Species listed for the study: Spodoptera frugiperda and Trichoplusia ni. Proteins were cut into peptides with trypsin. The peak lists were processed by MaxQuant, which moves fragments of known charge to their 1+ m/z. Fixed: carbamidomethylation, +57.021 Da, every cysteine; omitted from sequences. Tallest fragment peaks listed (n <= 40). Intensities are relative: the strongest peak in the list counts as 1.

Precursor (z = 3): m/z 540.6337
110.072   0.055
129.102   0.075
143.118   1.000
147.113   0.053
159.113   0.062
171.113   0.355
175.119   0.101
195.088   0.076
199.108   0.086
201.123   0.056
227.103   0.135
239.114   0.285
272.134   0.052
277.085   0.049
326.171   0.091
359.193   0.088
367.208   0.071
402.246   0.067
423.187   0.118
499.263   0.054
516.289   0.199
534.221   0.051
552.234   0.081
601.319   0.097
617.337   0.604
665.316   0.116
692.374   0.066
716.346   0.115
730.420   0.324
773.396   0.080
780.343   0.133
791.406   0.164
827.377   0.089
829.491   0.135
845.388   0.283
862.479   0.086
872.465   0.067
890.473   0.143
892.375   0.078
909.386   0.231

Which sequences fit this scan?
1. THKPTPEVITNLNR | 99%

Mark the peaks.
H immonium (110.072), internal PT-CO (171.113), y1 (175.119), internal PT (199.108), internal PE (227.103), b2 (239.114), y2-NH3 (272.134), internal PEV (326.171), b3 (367.208), y3 (402.246), y4-NH3 (499.263), y4 (516.289), b11-NH3++ (601.319), y5 (617.337), y6 (730.420), b7-H2O (773.396), b7 (791.406), y7 (829.491), a8 (862.479), b8-H2O (872.465), b8 (890.473)

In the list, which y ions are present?
y1, y3, y4, y5, y6 and y7.